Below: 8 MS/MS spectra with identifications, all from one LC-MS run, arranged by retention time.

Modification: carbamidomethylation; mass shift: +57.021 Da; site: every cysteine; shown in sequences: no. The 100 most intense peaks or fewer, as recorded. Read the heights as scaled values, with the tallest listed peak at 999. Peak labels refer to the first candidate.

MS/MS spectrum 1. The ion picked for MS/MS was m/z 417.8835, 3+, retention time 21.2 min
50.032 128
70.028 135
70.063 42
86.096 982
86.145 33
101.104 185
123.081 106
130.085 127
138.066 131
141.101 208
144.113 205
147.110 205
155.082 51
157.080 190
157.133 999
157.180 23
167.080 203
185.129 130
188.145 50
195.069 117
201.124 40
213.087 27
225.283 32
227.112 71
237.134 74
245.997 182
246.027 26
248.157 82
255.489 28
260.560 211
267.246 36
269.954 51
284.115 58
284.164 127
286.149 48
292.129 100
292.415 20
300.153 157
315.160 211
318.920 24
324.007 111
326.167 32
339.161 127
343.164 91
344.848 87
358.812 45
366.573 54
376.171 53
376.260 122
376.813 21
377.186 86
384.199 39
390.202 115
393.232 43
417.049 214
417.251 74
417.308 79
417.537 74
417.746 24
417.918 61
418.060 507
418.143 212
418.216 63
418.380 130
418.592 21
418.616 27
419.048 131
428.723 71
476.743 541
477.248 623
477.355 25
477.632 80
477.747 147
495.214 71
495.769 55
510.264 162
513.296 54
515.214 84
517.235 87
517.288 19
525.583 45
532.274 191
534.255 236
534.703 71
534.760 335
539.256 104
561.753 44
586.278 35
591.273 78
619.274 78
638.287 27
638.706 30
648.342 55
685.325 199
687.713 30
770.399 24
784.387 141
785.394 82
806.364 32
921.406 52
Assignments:
70.063 → immonium P
86.096 → immonium L/I
130.085 → y1-NH3
147.110 → y1
157.133 → a2
185.129 → b2
300.153 → b3
315.160 → y3-H2O
326.167 → int(LDP)
343.164 → y7++
390.202 → y4
476.743 → y10++
477.248 → y10++ 13C
477.747 → y10++ 13C2
534.255 → y11++
685.325 → y7
784.387 → y8
785.394 → y8 13C
Proposed sequence: ALDPAVHASGGEK (prob. 99%)
Modified residues: none; Monoisotopic mass: 1250.6255 Da; Mass error: +2.5 ppm; Explained intensity: 41%; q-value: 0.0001; Order not shown by the fragments: A1-L2, P4-A5, H7-S9, G10-E12

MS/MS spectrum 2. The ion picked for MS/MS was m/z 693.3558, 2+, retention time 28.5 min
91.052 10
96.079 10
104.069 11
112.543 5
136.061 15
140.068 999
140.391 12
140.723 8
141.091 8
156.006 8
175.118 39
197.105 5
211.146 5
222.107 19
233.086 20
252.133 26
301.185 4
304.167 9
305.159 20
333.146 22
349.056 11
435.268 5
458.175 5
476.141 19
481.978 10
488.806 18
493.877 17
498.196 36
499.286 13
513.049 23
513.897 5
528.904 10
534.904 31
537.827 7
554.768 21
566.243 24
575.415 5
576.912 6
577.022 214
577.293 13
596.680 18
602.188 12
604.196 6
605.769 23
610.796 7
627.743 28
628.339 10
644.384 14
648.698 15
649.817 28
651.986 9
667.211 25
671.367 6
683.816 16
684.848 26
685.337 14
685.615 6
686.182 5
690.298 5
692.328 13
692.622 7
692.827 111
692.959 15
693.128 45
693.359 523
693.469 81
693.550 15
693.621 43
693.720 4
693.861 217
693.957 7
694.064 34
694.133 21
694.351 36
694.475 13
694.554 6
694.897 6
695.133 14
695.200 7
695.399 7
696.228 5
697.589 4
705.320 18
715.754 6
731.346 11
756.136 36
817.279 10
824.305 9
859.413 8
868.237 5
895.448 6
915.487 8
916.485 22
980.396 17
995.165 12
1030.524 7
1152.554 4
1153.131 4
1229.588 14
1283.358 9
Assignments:
175.118 → y1
628.339 → y5
684.848 → p-NH3++
693.359 → p++
915.487 → y8
1030.524 → y9
1229.588 → y11
Proposed sequence: RQADTVSENPLR (prob. 90%)
Modified residues: none; Monoisotopic mass: 1384.7059 Da; Mass error: -6.4 ppm; Explained intensity: 18%; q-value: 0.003; Order not shown by the fragments: Q2-A3, T5-S7, E8-L11

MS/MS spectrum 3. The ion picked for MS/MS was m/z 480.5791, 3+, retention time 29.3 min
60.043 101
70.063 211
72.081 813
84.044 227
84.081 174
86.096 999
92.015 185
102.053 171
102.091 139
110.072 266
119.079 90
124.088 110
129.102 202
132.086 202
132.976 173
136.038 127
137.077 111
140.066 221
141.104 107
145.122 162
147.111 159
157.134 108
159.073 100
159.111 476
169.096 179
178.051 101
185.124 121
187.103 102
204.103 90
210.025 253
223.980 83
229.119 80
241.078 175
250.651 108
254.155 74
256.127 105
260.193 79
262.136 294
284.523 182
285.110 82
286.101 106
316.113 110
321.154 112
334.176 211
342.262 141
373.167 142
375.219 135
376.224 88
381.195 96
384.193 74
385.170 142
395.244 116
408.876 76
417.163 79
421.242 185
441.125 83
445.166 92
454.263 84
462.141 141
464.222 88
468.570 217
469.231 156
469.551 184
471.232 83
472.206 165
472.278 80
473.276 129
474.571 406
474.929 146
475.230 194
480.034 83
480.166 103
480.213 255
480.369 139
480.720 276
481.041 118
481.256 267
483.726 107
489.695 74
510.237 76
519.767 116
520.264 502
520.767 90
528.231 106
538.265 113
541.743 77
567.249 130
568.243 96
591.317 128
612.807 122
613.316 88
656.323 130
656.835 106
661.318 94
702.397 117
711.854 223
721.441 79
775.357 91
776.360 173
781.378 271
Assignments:
60.043 → immonium S
70.063 → immonium P
72.081 → immonium V
84.044 → immonium Q-NH3
84.081 → immonium K-NH3
86.096 → immonium L/I
110.072 → immonium H
129.102 → y1-H2O
147.111 → y1
262.136 → y2
286.101 → b3-NH3
373.167 → int(SGID)
375.219 → y3
385.170 → b4-NH3
408.876 → y12+++
454.263 → y4-H2O
474.571 → p-H2O+++
528.231 → b6-H2O
591.317 → y5-H2O
612.807 → y12++
656.323 → y13++
781.378 → y7
Proposed sequence: QSSVSGIDGHPIDK (prob. 90%)
Modified residues: none; Monoisotopic mass: 1438.7052 Da; Mass error: +7.1 ppm; Explained intensity: 33%; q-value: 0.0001; Order not shown by the fragments: S3-I7, D8-P11

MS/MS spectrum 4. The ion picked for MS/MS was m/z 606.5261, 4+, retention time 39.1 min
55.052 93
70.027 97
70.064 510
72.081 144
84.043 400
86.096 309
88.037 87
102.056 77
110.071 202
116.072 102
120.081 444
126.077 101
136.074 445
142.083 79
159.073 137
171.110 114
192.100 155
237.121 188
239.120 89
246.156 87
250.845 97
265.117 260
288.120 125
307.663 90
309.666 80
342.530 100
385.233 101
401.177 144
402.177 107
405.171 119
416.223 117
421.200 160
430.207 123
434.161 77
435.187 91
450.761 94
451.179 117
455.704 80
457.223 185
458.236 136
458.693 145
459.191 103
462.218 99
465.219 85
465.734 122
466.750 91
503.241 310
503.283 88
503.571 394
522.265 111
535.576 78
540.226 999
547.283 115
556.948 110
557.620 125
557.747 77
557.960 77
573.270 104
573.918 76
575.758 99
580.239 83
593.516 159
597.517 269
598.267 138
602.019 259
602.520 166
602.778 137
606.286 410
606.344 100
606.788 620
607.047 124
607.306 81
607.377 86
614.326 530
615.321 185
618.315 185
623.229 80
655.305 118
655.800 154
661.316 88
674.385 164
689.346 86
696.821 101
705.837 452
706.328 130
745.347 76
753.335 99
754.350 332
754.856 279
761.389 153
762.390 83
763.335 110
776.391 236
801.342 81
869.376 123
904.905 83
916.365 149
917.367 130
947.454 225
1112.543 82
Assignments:
70.064 → immonium P
72.081 → immonium V
84.043 → immonium E-H2O
102.056 → immonium E
110.071 → immonium H
120.081 → immonium F
136.074 → immonium Y
288.120 → int(TAD)
401.177 → b8++
458.693 → b9++
459.191 → b9++ 13C
503.241 → y12+++
503.571 → y12+++ 13C
557.747 → b11++
598.267 → b12-H2O++
602.019 → p-H2O++++
655.305 → y10++
661.316 → y5
696.821 → y11-H2O++
705.837 → y11++
745.347 → y12-H2O++
754.350 → y12++
754.856 → y12++ 13C
801.342 → b8
869.376 → y14++
904.905 → y15++
916.365 → b9
917.367 → b9 13C
Proposed sequence: FGAHTTADDPTVYRDDEEVER (prob. 90%)
Modified residues: none; Monoisotopic mass: 2422.0673 Da; Mass error: +3.3 ppm; Explained intensity: 35%; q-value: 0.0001; Order not shown by the fragments: F1-T6, V12-D16, E17-R21
Probable co-eluting peptide: YTGEFPTPSGR [z=2] - b2 265.117, y4 416.223, b4 451.179, y6 614.326, y7 761.389, y9 947.454

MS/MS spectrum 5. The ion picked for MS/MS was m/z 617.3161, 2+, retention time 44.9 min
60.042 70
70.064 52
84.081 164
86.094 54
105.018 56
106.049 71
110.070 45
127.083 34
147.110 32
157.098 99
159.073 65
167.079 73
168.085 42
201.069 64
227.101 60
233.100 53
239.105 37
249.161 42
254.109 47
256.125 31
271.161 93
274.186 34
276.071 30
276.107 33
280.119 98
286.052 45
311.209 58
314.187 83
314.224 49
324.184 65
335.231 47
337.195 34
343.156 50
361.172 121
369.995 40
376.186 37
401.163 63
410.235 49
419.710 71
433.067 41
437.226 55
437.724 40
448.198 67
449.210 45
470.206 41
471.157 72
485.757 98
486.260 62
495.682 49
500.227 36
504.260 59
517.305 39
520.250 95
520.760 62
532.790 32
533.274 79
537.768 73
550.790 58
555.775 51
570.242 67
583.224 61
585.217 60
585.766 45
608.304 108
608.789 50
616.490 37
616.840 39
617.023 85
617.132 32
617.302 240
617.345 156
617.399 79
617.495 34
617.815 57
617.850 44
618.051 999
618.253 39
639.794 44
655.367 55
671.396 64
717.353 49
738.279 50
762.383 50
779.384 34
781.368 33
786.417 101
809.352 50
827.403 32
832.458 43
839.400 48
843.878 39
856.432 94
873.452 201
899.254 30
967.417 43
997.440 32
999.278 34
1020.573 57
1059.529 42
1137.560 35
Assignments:
70.064 → immonium P
84.081 → immonium K-NH3
86.094 → immonium L/I
106.049 → y1
159.073 → y2-H2O
343.156 → y4-H2O
361.172 → y4
410.235 → b4-NH3
437.226 → b8++
437.724 → b8++ 13C
448.198 → y5
485.757 → b9++
486.260 → b9++ 13C
520.760 → b10-NH3++
555.775 → b11-H2O++
608.304 → p-H2O++
608.789 → p-NH3++
655.367 → b6
786.417 → b7
856.432 → b8-NH3
873.452 → b8
Proposed sequence: KALNIDMSPSAS (prob. 90%)
Modified residues: none; Monoisotopic mass: 1232.6071 Da; Mass error: +8.6 ppm; Explained intensity: 24%; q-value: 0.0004; Order not shown by the fragments: K1-D6, S10-A11

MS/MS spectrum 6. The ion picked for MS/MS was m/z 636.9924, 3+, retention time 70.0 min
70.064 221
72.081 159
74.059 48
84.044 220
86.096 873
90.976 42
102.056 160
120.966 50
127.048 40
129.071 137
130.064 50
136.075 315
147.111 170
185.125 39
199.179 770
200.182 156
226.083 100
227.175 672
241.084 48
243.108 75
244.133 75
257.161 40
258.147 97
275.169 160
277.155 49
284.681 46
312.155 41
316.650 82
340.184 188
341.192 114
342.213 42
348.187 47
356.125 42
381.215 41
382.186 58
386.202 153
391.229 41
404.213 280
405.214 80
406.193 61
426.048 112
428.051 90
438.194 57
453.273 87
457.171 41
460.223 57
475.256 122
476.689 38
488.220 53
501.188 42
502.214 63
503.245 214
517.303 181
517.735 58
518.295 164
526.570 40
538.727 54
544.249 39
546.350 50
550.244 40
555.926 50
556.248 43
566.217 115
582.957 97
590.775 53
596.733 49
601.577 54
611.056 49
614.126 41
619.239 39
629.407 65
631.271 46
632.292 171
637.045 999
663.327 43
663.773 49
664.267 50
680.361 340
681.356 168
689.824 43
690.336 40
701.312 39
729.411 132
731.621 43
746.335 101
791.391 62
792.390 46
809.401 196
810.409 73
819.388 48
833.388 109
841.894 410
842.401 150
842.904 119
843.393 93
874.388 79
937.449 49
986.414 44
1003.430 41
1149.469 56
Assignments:
70.064 → immonium P
74.059 → y1++
84.044 → immonium E-H2O
86.096 → immonium L/I
102.056 → immonium E
136.075 → immonium Y
147.111 → y1
199.179 → a2
200.182 → a2 13C
227.175 → b2
243.108 → int(NQ)
257.161 → y2-H2O
258.147 → y2-NH3
275.169 → y2
277.155 → int(LY)
340.184 → int(LPE)
386.202 → y3-H2O
404.213 → y3
405.214 → y3 13C
406.193 → int(ELY)
453.273 → b4
460.223 → y7-H2O++
503.245 → int(PELY)
517.303 → y4
517.735 → y8-NH3++
590.775 → y9++
632.292 → int(PELYE)
663.327 → y5-NH3
680.361 → y5
729.411 → b6
746.335 → int(PELYEN)
791.391 → y6-H2O
792.390 → y6-H2O 13C
809.401 → y6
810.409 → y6 13C
833.388 → y13-NH3++
841.894 → y13++
842.401 → y13++ 13C
842.904 → y13++ 13C2
937.449 → y7
Proposed sequence: LLPELYENQEYIEQK (prob. 99%)
Modified residues: none; Monoisotopic mass: 1907.9517 Da; Mass error: +1.9 ppm; Explained intensity: 61%; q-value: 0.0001; Order not shown by the fragments: P3-E4, L5-Y6, E7-N8

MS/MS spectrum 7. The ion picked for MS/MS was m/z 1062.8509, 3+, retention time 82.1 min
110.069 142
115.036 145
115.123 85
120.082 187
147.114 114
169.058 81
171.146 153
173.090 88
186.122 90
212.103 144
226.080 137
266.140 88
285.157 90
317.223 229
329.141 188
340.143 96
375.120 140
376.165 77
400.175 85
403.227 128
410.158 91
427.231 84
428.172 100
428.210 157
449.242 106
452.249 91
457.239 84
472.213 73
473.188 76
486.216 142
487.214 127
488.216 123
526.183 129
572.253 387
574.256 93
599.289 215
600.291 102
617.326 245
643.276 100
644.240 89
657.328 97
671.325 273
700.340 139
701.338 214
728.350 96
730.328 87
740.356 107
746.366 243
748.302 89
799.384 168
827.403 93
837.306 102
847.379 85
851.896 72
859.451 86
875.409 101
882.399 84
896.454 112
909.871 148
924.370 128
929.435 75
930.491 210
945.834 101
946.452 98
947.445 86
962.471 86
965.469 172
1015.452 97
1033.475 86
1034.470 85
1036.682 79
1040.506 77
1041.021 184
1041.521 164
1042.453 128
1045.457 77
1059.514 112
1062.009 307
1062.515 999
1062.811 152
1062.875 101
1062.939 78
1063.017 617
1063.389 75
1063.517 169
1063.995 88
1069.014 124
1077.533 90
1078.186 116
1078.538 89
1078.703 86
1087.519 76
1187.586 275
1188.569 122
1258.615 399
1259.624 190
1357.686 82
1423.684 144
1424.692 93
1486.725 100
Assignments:
120.082 → immonium F
147.114 → y1
171.146 → a2
285.157 → int(NAV)
317.223 → y3
428.210 → int(DQLA)
457.239 → y9-NH3++
473.188 → int(VDEE)
572.253 → b5
617.326 → y6
671.325 → b6
728.350 → b7
746.366 → y7
859.451 → y8
875.409 → b8
930.491 → y9
946.452 → b9
1033.475 → b10
1034.470 → b10 13C
1059.514 → y10
1069.014 → y22-NH3++
1077.533 → y22++
1187.586 → y12
1258.615 → b12
1259.624 → b12 13C
1357.686 → y14
Proposed sequence: VVDEEVGFASPQSDQLAGVAGAEAIEGENAVK (prob. 99%)
Modified residues: none; Monoisotopic mass: 3185.5364 Da; Mass error: -1.7 ppm; Explained intensity: 30%; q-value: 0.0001; Order not shown by the fragments: V1-E5, P11-Q12, S13-G18, V19-A20, G21-A22, G27-N29, A30-V31

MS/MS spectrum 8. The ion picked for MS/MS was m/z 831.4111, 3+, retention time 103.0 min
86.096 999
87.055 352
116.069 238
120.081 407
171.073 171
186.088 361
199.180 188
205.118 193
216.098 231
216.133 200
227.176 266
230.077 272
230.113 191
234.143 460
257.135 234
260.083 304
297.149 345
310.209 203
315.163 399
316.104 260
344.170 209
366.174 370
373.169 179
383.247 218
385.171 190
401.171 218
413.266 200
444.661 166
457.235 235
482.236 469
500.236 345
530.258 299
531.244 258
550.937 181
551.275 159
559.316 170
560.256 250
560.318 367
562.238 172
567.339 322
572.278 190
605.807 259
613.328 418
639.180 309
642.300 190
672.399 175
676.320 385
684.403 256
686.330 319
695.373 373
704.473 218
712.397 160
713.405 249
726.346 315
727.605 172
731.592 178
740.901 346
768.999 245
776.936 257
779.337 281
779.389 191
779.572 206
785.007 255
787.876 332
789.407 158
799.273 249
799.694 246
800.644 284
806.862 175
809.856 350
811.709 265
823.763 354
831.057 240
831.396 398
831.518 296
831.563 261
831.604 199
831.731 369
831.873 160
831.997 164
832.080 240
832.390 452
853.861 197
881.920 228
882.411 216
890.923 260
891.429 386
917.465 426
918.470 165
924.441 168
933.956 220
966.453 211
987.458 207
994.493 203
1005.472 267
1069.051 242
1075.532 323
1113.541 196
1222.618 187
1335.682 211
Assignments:
86.096 → immonium L/I
87.055 → a1
120.081 → immonium F
186.088 → b2
216.133 → y2-H2O
234.143 → y2
315.163 → int(NTV)
373.169 → int(GSDI)
401.171 → b4
457.235 → int(SQLQ)
482.236 → b5-H2O
530.258 → y5-H2O
531.244 → y5-NH3
613.328 → b6
676.320 → y6
684.403 → a7
695.373 → b7-NH3
712.397 → b7
789.407 → y7
881.920 → y16-H2O++
890.923 → y16++
891.429 → y16++ 13C
917.465 → y8
918.470 → y8 13C
987.458 → y9-NH3
1075.532 → y10
1335.682 → y12
Proposed sequence: NANTVIVWGSDIFASQLQQDASK (prob. 90%)
Modified residues: none; Monoisotopic mass: 2491.2343 Da; Mass error: -9.2 ppm; Explained intensity: 33%; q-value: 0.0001; Order not shown by the fragments: N1-A2, N3-T4, V5-I6, W8-D11, I12-F13, A14-S15, Q18-A21, S22-K23

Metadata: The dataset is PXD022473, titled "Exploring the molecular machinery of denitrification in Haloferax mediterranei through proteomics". Sample origin: Haloferax mediterranei ATCC 33500. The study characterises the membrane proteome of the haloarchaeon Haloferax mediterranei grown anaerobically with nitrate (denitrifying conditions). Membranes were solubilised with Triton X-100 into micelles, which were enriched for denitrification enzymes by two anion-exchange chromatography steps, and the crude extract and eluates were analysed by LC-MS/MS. Sample conditions: strain: R-4 (ATCC 33500); material: membrane fraction (detergent micelles); genotype: wild type; treatment: anaerobic with 50 mM nitrate (denitrifying); time: 6 days anaerobic incubation; medium: 20% salt water with 0.5% yeast extract; extract: Triton X-100 solubilised membrane proteins; method: reversed-phase peptide LC, positive ESI QTOF, Auto MS/MS. Digest: trypsin. MS2 fragmentation method: CID.